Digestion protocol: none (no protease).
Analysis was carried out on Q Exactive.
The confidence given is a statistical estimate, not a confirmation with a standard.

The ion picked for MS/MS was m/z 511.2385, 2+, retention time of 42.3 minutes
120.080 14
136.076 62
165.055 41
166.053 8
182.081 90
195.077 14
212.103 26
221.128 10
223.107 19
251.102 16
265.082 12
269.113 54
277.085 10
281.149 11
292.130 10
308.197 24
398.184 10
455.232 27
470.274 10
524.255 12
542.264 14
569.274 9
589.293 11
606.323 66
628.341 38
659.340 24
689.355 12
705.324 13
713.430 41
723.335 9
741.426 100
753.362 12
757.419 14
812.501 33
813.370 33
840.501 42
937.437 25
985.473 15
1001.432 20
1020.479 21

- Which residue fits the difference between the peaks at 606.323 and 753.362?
  The difference is 147.039, which corresponds to methionine (M) with oxidation, residue mass 147.035.

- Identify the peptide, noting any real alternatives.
  NPSPPLM(+15.99)SY
Estimated confidence: 99%

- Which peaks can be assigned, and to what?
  [(182.08, "y1"), (269.11, "y2"), (723.34, "y6"), (212.10, "b2"), (606.32, "b6"), (753.36, "b7"), (251.10, "y2-H2O"), (659.34, "y6-CH4SO"), (705.32, "y6-H2O"), (195.08, "b2-NH3"), (589.29, "b6-NH3"), (308.20, "internal PPL"), (455.23, "internal PPLM(+15.99)"), (542.26, "internal PPLM(+15.99)S"), (136.08, "immonium Y")]

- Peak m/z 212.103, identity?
  The ion b2 accounts for m/z 212.103: the first 2 residues (NP), charge 1+.